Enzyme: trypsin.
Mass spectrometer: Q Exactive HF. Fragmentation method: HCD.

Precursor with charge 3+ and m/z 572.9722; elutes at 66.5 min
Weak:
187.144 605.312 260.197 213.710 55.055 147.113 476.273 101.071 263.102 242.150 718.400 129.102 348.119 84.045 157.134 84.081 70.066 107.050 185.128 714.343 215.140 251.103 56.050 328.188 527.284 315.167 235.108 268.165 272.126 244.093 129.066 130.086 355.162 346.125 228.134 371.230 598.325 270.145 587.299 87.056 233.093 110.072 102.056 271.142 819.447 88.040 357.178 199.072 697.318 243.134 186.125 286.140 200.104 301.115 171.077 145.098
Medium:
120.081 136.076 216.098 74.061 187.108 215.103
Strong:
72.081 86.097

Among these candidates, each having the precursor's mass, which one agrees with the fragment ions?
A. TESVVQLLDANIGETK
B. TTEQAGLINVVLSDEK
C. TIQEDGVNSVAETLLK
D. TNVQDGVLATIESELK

D
Matching the b and y ions to the spectrum gives 2 for A, 2 for B, 5 for C and 10 for D.

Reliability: secure
Fragment matches: 147.113 -> y1, 74.061 -> y1++, 260.197 -> y2, 476.273 -> y4, 605.312 -> y5, 718.400 -> y6, 819.447 -> y7, 216.098 -> b2, 315.167 -> b3, 714.343 -> b7, 129.102 -> y1-H2O, 130.086 -> y1-NH3, 371.230 -> y3-H2O, 587.299 -> y5-H2O, 199.072 -> b2-NH3, 697.318 -> b7-NH3, 157.134 -> internal LA-CO, 185.128 -> internal LA, 187.144 -> internal TI-CO, 215.140 -> internal TI, 228.134 -> internal VQ, 243.134 -> internal IE, 244.093 -> internal QD, 272.126 -> internal DGV, 301.115 -> internal QDG, 346.125 -> internal ESE, 72.081 -> imm(V), 84.045 -> imm(E-H2O), 84.081 -> imm(K-NH3), 86.097 -> imm(L/I), 87.056 -> imm(N), 88.040 -> imm(D), 101.071 -> imm(Q), 102.056 -> imm(E)